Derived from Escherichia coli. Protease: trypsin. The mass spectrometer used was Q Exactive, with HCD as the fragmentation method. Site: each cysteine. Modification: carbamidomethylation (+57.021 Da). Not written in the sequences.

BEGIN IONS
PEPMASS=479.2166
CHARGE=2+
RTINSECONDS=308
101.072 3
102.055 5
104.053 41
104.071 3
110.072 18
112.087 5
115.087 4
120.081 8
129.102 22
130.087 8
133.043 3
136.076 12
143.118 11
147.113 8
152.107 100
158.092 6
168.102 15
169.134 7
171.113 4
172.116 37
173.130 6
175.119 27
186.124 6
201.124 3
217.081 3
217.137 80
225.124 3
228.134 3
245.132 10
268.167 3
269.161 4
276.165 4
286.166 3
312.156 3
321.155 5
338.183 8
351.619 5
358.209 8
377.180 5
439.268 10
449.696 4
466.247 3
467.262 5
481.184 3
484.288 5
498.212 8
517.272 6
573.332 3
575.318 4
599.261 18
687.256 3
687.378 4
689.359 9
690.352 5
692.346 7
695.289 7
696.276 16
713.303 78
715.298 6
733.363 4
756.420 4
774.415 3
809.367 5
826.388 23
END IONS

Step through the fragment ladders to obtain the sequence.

Since the precursor at m/z 479.2166 has charge 2+, its neutral mass is 956.419 Da.

In the y series, reading runs from the C-terminus and begins at water plus a proton (19.018):
y1 175.119: +156.101 = R
y2 338.183: +163.064 = Y
y3 498.212: +160.029 = C(+57.02)
y4 599.261: +101.049 = T
y5 713.303: +114.042 = N
y6 826.388: +113.085 = L/I
What is left from the last y ion to MH+: 131.04 = M

The matching sequence is MLNTCYR, which has a calculated mass of 956.421 Da. Telling L from I takes more than these masses.

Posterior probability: 99%
Assignments: {"y1 +R": 175.12, "y2 +Y": 338.18, "y3 +C": 498.21, "y4 +T": 599.26, "y5 +N": 713.30, "y6 +L": 826.39, "b2 +ML": 245.13, "y1-17": 158.09, "y2-17": 321.16, "y3-17": 481.18, "y5-18": 695.29, "y5-17": 696.28, "y6-17": 809.37, "a2": 217.14, "int(LN)": 228.13, "imm. M": 104.05, "imm. R-17": 112.09, "imm. C(cam)": 133.04, "imm. Y": 136.08}